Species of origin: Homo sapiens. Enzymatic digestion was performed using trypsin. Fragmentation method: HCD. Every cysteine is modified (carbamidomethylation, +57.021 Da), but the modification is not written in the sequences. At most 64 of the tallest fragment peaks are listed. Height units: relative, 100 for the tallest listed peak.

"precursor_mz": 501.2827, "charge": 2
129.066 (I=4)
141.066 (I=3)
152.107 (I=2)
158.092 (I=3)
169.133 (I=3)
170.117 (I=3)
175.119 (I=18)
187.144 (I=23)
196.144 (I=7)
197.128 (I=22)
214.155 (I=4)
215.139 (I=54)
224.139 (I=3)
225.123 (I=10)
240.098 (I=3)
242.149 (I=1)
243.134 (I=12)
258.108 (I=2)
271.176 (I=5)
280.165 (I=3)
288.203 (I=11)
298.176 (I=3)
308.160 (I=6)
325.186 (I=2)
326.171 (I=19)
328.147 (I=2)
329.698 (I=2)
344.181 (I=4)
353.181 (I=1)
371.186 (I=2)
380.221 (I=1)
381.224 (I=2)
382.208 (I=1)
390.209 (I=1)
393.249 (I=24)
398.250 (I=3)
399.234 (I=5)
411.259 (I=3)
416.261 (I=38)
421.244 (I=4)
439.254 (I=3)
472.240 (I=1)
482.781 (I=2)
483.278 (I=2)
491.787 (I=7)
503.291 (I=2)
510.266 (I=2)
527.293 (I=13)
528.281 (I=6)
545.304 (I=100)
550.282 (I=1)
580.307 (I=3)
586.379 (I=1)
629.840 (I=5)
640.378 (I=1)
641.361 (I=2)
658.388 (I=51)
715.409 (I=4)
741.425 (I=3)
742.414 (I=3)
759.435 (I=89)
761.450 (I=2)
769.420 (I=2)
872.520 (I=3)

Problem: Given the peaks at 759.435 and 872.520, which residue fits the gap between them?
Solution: The gap amounts to 113.085; the matching residue is leucine or isoleucine (L/I) at residue mass 113.084.

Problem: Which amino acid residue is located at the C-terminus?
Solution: Arginine, i.e. R.

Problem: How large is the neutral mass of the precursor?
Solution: 1000.551 Da, calculated as (m/z − 1.00728) × 2.

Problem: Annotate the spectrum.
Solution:
175.119 → y1
288.203 → y2
416.261 → y3
545.304 → y4
658.388 → y5
329.698 → y5^2
759.435 → y6
380.221 → y6^2
872.520 → y7
243.134 → b2
344.181 → b3
158.092 → y1-17
271.176 → y2-17
398.250 → y3-18
399.234 → y3-17
527.293 → y4-18
528.281 → y4-17
640.378 → y5-18
641.361 → y5-17
741.425 → y6-18
742.414 → y6-17
225.123 → b2-18
326.171 → b3-18
439.254 → b4-18
215.139 → a2
214.155 → QL-28 internal
240.098 → EQ-18 internal
242.149 → QL internal
258.108 → EQ internal
472.240 → TLEQ internal

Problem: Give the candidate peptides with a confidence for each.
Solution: Q(deam)LTLEQLR
Confidence in the match: secure